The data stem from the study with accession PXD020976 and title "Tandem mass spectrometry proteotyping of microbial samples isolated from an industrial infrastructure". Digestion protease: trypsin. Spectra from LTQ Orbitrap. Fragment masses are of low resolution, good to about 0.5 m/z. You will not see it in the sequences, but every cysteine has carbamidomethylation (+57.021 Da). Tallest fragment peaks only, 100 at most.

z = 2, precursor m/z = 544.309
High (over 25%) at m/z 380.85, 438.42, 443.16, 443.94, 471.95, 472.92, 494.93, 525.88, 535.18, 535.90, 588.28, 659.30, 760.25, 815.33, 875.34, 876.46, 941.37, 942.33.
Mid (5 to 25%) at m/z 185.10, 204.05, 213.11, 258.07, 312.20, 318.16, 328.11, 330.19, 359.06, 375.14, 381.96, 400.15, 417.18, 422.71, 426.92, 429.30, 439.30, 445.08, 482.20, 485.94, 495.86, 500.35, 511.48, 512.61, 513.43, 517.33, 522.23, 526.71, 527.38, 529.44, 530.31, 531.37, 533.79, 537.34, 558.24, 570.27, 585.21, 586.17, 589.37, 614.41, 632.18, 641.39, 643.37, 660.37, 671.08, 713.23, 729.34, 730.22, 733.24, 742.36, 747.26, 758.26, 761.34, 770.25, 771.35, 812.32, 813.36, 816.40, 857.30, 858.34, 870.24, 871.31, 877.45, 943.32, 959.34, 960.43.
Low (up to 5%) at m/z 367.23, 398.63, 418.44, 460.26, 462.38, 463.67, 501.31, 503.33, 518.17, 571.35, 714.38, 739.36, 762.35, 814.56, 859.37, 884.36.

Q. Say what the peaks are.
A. {"y3 +VEK": 375.14, "y4 +R": 531.37, "y5 +G": 588.28, "y6 +A": 659.30, "y7 +T": 760.25, "y7^2": 380.85, "y8 +D": 875.34, "y8^2": 438.42, "y9^2 +L": 494.93, "b2 +VL": 213.11, "b3 +D": 328.11, "b4 +T": 429.30, "b5 +A": 500.35, "b7 +GR": 713.23, "b8 +V": 812.32, "b9 +E": 941.37, "y2-H2O": 258.07, "y5-H2O": 570.27, "y6-H2O": 641.39, "y7-H2O": 742.36, "b5-H2O": 482.20, "a2": 185.10, "precursor-H2O^2": 535.18, "b5 13C": 501.31, "y5 13C": 589.37, "y6 13C": 660.37, "b7 13C": 714.38, "y7 13C": 761.34, "b8 13C": 813.36, "y8 13C": 876.46, "b9 13C": 942.33}

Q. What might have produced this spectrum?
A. VLDTAGRVEK, 99%

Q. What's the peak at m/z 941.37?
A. Peak at m/z 941.37, assigned b9: the first 9 residues (VLDTAGRVE), charge 1+.

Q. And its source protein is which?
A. Large ribosomal subunit protein bL31B (rpmE2, B2U9R5, Ralstonia pickettii), residues 63 to 72.